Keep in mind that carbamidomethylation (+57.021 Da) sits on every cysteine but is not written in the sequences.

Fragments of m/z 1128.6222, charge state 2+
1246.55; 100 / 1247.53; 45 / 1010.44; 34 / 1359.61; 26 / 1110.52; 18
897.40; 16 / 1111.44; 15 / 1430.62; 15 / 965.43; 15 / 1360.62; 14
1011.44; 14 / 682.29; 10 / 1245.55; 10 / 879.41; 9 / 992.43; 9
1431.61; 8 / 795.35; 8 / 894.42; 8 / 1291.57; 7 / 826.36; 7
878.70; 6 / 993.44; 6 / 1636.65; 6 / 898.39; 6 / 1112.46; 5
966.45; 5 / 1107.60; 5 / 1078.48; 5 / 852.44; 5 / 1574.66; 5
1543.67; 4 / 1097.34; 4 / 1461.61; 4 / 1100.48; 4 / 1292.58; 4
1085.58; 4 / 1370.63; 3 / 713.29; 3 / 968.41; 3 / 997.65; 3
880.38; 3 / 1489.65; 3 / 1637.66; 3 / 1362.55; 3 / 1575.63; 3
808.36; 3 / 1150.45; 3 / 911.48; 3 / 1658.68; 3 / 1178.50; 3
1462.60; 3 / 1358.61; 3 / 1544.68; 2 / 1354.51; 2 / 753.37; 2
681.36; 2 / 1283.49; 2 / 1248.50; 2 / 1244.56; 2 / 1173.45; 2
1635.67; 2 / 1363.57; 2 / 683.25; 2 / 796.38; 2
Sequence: ALGVEQDLALPAIAVIGDQSSGK[Label:2H(4)]
Certainty: high
Next best: none in contention
PTMs: a SILAC label on K23
Error: -0.5 ppm
Matched intensity: 73%
Bond coverage: 10 of 22
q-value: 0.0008
Residues whose order the peaks leave open: A1-D7, G17-K23
Fragment ions: y13 at 1246.55 | y13 iso1 at 1247.53 | b10 at 1010.44 | y14 at 1359.61 | b9 at 897.40 | y15 at 1430.62 | y10 at 965.43 | y14 iso1 at 1360.62 | b10 iso1 at 1011.44 | y7 at 682.29 | b9-H2O at 879.41 | b10-H2O at 992.43 | y15 iso1 at 1431.61 | y8 at 795.35 | y9 at 894.42 | b13 at 1291.57 | b8 at 826.36 | b9 iso1 at 898.39 | y10 iso1 at 966.45 | b11 at 1107.60 | y11 at 1078.48 | b15 at 1461.61 | b13 iso1 at 1292.58 | b7 at 713.29 | b14 at 1362.55 | b8-H2O at 808.36 | b12 at 1178.50 | b15 iso1 at 1462.60 | b14 iso1 at 1363.57 | y7 iso1 at 683.25 | y8 iso1 at 796.38

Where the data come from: The sample is from Homo sapiens. The study searches for cellular proteins that bind the interferon-induced antiviral protein MX2 in human 293T cells. Tagged MX2, MX1, the MX2 R11-13A mutant, GFP or GFP fused to the MX2 amino-terminal domain, or empty vector were over-expressed in cells labelled by 3-plex SILAC, affinity purified, pooled and compared by binding protein ratios. The peptides come from proteins digested with trypsin. Spectra were acquired on LTQ Orbitrap Velos. Fragment masses are of low resolution, good to about 0.5 m/z.